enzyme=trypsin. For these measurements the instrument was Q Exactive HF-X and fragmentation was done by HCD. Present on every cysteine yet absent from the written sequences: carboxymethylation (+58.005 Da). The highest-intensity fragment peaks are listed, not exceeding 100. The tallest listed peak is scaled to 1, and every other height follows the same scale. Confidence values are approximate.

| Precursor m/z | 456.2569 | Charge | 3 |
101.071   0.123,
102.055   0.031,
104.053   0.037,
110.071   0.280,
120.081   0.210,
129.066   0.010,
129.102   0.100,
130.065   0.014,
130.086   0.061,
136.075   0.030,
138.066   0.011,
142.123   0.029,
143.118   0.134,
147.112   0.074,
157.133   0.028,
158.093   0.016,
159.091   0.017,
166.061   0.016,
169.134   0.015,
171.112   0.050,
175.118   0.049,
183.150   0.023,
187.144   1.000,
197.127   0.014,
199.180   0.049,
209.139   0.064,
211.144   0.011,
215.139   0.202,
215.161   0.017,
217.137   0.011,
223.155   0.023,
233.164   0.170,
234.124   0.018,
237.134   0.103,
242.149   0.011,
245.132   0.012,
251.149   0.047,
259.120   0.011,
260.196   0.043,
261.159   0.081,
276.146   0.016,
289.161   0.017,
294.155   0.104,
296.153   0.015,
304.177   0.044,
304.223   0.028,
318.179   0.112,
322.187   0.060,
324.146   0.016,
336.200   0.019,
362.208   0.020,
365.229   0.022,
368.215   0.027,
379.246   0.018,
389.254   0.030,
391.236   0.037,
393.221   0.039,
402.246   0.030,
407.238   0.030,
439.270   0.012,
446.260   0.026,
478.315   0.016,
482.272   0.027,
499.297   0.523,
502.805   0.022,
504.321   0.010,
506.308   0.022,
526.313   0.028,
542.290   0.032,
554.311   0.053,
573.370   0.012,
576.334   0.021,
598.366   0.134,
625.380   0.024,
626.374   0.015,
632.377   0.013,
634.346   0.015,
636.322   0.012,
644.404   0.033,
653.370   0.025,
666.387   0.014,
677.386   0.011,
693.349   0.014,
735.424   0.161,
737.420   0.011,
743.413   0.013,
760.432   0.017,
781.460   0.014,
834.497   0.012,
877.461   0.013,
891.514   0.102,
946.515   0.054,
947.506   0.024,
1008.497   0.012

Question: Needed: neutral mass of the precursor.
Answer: The expression (m/z − 1.00728) × 3 evaluates to 1365.749 Da.

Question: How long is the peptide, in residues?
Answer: Length: 11 residues.

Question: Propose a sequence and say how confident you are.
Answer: VALHWQQLMLK
Estimated confidence: 90%

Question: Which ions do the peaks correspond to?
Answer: 110.07 is immonium H; 143.12 is a2; 101.07 is immonium Q; 129.10 is y1-18; 147.11 is y1; 130.09 is y1-17; 946.52 is y7; 171.11 is b2; 260.20 is y2; 104.05 is immonium M; 391.24 is y3; 542.29 is y8^2; 760.43 is y6; 159.09 is immonium W; 634.35 is y10^2; 632.38 is y5; 743.41 is y6-17; 504.32 is y4

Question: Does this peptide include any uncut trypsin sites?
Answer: There are none.